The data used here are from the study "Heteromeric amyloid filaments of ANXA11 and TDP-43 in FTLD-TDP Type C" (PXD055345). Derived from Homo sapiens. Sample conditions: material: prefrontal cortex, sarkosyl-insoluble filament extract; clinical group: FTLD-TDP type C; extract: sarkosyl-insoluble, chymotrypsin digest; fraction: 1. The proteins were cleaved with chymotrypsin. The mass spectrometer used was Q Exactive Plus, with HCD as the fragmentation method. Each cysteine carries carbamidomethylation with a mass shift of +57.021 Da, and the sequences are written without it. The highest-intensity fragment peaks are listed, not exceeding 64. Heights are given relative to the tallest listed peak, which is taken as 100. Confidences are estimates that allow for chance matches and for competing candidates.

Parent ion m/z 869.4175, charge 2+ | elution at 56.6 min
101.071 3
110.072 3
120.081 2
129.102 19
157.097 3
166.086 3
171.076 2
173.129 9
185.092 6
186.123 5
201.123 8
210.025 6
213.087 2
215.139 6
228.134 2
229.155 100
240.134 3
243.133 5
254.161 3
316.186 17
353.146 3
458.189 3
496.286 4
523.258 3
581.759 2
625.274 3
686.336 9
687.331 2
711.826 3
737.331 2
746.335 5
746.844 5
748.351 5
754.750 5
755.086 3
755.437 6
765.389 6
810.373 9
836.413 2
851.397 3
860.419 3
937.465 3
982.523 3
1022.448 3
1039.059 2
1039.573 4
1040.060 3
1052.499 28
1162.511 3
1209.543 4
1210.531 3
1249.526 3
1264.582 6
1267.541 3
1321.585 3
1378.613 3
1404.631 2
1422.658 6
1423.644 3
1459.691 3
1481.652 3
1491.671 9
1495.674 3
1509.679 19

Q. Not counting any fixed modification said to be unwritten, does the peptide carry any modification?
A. Yes, modified as follows: deamidation on N12.

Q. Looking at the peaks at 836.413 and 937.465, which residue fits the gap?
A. The observed gap, 101.052, agrees with the residue mass of threonine (T), 101.048.

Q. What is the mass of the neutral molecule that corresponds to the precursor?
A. 1736.820 Da [(m/z − 1.00728) × 2].

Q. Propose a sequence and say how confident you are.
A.
1. LEPRPGDATDPN(+0.98)GTSPL [high]

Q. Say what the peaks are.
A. 229.155 y2; 316.186 y3; 686.336 y7; 748.351 y15^2+; 243.133 b2; 496.286 b4; 765.389 b7; 836.413 b8; 937.465 b9; 1052.499 b10; 1264.582 b12; 1321.585 b13; 1422.658 b14; 711.826 b14^2+; 1509.679 b15; 1404.631 b14-H2O; 1491.671 b15-H2O; 746.335 b15-H2O^2+; 215.139 a2; 860.419 p-H2O^2+; 157.097 int SP-CO; 185.092 int SP; 213.087 int DP; 254.161 int PR; 458.189 int PN(+0.98)GTS; 523.258 int PRPGD; 746.844 b15-H2O^2+ isotope

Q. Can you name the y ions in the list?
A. y2, y3, y7 and y15.

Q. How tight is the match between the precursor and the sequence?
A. Using the theoretical m/z of 869.4181, one obtains an error of -0.7 ppm.

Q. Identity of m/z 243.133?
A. The signal at m/z 243.133 is annotated b2: the first 2 residues (LE), charge 1+.